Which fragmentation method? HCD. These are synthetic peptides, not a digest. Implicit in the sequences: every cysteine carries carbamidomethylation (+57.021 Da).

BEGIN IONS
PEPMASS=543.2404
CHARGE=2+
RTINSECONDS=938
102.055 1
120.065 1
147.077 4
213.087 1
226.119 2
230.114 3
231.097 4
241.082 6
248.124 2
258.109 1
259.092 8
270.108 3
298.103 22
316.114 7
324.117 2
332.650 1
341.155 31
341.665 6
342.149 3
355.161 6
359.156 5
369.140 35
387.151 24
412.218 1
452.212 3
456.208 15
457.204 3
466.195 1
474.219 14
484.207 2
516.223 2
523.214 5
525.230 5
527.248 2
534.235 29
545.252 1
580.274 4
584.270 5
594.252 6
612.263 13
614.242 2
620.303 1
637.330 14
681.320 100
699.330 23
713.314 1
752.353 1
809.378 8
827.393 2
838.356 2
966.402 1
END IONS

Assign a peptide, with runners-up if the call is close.
EEGAPGAPEQT
Chance of being right: 0.99
Alternative assignments: none

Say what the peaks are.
[(120.065, "y1"), (248.124, "y2"), (474.219, "y4"), (545.252, "y5"), (699.330, "y7"), (827.393, "y9"), (259.092, "b2"), (316.114, "b3"), (387.151, "b4"), (484.207, "b5"), (612.263, "b7"), (838.356, "b9"), (230.114, "y2-H2O"), (359.156, "y3-H2O"), (456.208, "y4-H2O"), (527.248, "y5-H2O"), (584.270, "y6-H2O"), (681.320, "y7-H2O"), (752.353, "y8-H2O"), (809.378, "y9-H2O"), (241.082, "b2-H2O"), (298.103, "b3-H2O"), (369.140, "b4-H2O"), (466.195, "b5-H2O"), (523.214, "b6-H2O"), (594.252, "b7-H2O"), (102.055, "a1"), (231.097, "a2"), (534.235, "p-H2O^2"), (226.119, "GAP internal"), (258.109, "EQ internal"), (355.161, "PEQ internal"), (452.212, "PGAPE internal"), (580.274, "PGAPEQ internal")]

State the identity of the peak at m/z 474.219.
The ion at m/z 474.219 is y4, corresponding to the last 4 residues (PEQT), charge 1+.